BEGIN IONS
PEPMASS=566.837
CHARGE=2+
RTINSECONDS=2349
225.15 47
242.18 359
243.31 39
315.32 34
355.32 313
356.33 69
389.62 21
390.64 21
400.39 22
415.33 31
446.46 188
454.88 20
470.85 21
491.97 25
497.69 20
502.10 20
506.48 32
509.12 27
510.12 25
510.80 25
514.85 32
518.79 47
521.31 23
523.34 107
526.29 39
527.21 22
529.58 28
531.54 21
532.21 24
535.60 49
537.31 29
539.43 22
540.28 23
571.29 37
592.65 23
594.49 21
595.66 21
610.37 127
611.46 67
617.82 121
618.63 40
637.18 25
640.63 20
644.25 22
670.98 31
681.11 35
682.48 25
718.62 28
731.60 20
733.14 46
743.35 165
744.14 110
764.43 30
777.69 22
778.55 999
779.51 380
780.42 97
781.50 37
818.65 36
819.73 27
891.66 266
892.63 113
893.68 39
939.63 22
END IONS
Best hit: LQLPAPPTPAK - 0.99
Modifications: none | Calculated monoisotopic mass: 1131.6652 Da | Explained intensity: 64% | Bonds covered: 4 of 10 | Protein match: Zinc finger and BTB domain-containing protein 45 (ZBTB45, Q96K62) | Taxon: Homo sapiens | Order not shown by the fragments: L1-Q2, P4-A5, P6-T8, P9-K11
Fragment ions:
y8	778.55
y8 iso1	779.51
b2	242.18
b3	355.32
y9	891.66
y9++	446.46
y6	610.37
y9 iso1	892.63
b5	523.34
b3 iso1	356.33
y6 iso1	611.46
b2-NH3	225.15
b8	818.65
y3	315.32

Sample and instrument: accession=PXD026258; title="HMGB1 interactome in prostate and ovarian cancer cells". Sample from Homo sapiens. Proteins were proteolysed with trypsin. How were the spectra acquired? On LTQ Orbitrap Velos, using CID. MS2 resolution: low (0.5 m/z tolerance).